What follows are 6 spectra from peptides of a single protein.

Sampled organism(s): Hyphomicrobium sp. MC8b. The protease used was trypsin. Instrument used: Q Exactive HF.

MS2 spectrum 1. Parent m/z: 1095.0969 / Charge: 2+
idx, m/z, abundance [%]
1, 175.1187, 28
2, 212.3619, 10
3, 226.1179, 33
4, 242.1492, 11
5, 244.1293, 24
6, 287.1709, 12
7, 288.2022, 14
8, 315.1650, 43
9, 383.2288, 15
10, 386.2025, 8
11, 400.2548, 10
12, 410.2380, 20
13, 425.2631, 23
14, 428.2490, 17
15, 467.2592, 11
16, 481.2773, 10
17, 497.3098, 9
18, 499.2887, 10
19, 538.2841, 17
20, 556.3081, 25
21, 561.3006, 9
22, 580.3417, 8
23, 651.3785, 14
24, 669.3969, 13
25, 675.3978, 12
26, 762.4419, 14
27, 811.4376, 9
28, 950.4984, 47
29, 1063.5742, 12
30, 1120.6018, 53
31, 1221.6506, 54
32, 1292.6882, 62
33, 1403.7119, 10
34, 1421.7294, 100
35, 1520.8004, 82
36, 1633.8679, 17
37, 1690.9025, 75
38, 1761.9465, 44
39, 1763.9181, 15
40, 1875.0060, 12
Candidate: ATAALAGLVEATGLGMSHIHLR (prob. 99%)
Assigned peaks: 175.1187 [y1], 226.1179 [b3-H2O], 242.1492 [internal LAG], 244.1293 [b3], 287.1709 [a4], 288.2022 [y2], 315.1650 [b4], 400.2548 [a5], 410.2380 [b5-H2O], 425.2631 [y3], 428.2490 [b5], 481.2773 [b6-H2O], 499.2887 [b6], 556.3081 [b7], 651.3785 [b8-H2O], 669.3969 [b8], 675.3978 [y5], 762.4419 [y6], 950.4984 [y8], 1063.5742 [y9], 1120.6018 [y10], 1221.6506 [y11], 1292.6882 [y12], 1403.7119 [y13-H2O], 1421.7294 [y13], 1520.8004 [y14], 1633.8679 [y15], 1690.9025 [y16], 1761.9465 [y17], 1875.0060 [y18]

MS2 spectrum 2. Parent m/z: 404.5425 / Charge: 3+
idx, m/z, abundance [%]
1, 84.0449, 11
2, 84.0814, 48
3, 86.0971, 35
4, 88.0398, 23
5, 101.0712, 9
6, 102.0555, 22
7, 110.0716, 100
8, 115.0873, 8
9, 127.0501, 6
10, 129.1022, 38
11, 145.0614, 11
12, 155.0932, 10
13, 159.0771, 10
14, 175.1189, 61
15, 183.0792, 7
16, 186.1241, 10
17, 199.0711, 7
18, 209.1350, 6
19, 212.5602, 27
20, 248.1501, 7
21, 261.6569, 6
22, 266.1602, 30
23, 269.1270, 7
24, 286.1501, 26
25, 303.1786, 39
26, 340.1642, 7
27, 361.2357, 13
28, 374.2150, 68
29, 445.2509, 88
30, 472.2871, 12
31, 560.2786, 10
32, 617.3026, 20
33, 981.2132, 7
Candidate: HKLESGDAAQR (prob. 99%)
Assigned peaks: 84.0449 [imm E-H2O], 84.0814 [imm K-NH3], 86.0971 [imm L/I], 88.0398 [imm D], 101.0712 [imm Q], 102.0555 [imm E], 110.0716 [imm H], 127.0501 [internal SG-H2O], 145.0614 [internal SG], 175.1189 [y1], 248.1501 [b2-H2O], 266.1602 [b2], 286.1501 [y2-NH3], 303.1786 [y2], 361.2357 [b3-H2O], 374.2150 [y3], 445.2509 [y4], 560.2786 [y5], 617.3026 [y6]

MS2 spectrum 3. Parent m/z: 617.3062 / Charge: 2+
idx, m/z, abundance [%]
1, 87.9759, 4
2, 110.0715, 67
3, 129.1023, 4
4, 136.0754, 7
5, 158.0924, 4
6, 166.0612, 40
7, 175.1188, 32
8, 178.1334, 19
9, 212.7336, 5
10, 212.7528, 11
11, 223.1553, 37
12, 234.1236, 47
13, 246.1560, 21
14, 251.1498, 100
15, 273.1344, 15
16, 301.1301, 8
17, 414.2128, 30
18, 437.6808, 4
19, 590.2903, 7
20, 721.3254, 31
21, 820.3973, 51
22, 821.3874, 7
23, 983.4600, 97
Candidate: LHYVMTNEAR (prob. 99%)
Assigned peaks: 110.0715 [imm H], 136.0754 [imm Y], 158.0924 [y1-NH3], 175.1188 [y1], 223.1553 [a2], 246.1560 [y2], 251.1498 [b2], 273.1344 [internal HY-CO], 301.1301 [internal HY], 414.2128 [b3], 590.2903 [y5], 721.3254 [y6], 820.3973 [y7], 983.4600 [y8]

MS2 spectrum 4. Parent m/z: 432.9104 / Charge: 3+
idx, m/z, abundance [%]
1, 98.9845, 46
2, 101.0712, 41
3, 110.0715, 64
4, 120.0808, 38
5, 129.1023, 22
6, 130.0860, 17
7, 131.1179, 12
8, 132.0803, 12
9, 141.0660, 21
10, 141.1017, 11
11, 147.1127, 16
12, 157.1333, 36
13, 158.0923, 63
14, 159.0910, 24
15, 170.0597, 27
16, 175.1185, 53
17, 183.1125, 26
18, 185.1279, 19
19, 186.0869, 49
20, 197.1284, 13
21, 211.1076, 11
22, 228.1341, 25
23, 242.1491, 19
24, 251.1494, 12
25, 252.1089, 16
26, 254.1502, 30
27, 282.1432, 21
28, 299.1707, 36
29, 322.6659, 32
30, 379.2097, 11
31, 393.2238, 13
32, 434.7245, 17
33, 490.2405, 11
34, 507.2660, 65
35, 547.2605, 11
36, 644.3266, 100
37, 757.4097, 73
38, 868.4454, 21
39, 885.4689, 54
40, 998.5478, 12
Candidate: INALQLHNAFR (prob. 99%)
Assigned peaks: 101.0712 [imm Q], 110.0715 [imm H], 120.0808 [imm F], 157.1333 [internal AL-CO], 158.0923 [y1-NH3], 175.1185 [y1], 185.1279 [internal AL], 186.0869 [internal NA], 211.1076 [b2-NH3], 228.1341 [b2], 242.1491 [internal LQ], 251.1494 [internal LH], 252.1089 [internal HN], 282.1432 [b3-NH3], 299.1707 [b3], 322.6659 [y5++], 379.2097 [y6++], 393.2238 [y3], 434.7245 [y7-NH3++], 490.2405 [y4-NH3], 507.2660 [y4], 644.3266 [y5], 757.4097 [y6], 868.4454 [y7-NH3], 885.4689 [y7], 998.5478 [y8]

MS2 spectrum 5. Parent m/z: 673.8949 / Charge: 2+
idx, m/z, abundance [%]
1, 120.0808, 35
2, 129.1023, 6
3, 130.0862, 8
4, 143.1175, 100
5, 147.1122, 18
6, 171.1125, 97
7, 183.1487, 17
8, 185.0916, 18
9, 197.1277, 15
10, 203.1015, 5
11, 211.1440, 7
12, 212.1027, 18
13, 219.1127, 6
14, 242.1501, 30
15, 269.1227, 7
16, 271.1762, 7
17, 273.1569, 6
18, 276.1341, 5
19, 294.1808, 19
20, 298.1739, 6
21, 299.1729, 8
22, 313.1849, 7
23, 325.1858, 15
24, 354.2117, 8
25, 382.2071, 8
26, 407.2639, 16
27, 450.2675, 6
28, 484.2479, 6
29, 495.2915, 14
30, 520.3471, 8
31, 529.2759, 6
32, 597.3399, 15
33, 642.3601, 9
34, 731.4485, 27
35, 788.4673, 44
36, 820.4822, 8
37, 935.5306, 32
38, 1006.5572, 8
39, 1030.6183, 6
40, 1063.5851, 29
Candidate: AVLGAFGPNLLFK (prob. 99%)
Assigned peaks: 120.0808 [imm F], 129.1023 [y1-H2O], 130.0862 [y1-NH3], 143.1175 [a2], 147.1122 [y1], 171.1125 [b2], 212.1027 [internal PN], 219.1127 [internal AF], 242.1501 [internal LGA], 269.1227 [internal GPN], 276.1341 [internal GAF], 294.1808 [y2], 325.1858 [internal PNL], 382.2071 [internal GPNL], 407.2639 [y3], 520.3471 [y4], 731.4485 [y6], 788.4673 [y7], 935.5306 [y8], 1006.5572 [y9], 1063.5851 [y10]

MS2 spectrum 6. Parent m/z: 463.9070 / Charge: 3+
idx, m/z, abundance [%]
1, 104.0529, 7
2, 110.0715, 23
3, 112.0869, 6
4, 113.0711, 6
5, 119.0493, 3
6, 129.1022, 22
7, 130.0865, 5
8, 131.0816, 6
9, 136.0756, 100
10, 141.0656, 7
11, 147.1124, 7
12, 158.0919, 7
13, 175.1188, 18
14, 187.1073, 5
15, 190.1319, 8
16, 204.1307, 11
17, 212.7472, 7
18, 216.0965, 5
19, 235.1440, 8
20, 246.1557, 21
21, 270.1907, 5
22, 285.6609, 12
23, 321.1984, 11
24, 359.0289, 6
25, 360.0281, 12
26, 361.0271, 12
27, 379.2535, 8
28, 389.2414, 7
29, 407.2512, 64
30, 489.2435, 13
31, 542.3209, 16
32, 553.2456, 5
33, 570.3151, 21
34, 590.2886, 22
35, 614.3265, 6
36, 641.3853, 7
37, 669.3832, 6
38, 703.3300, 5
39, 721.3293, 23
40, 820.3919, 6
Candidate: RLHYVMTNEAR (prob. 99%)
Assigned peaks: 104.0529 [imm M], 110.0715 [imm H], 112.0869 [imm R-NH3], 136.0756 [imm Y], 158.0919 [y1-NH3], 175.1188 [y1], 204.1307 [b3++], 216.0965 [internal TN], 246.1557 [y2], 270.1907 [b2], 285.6609 [b4++], 379.2535 [a3], 389.2414 [b3-H2O], 407.2512 [b3], 489.2435 [y4], 542.3209 [a4], 570.3151 [b4], 590.2886 [y5], 641.3853 [a5], 669.3832 [b5], 721.3293 [y6], 820.3919 [y7]

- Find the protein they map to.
  Phosphoenolpyruvate carboxylase (SAMN04488557_3110, A0A1I7NRU6, Hyphomicrobium facile).

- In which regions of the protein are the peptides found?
  HKLESGDAAQR (257-267), ATAALAGLVEATGLGMSHIHLR (340-361), INALQLHNAFR (362-372), RLHYVMTNEAR (568-578), LHYVMTNEAR (569-578), AVLGAFGPNLLFK (659-671).

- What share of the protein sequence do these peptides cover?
  The peptides cover 68 of the 949 residues, i.e. 7%.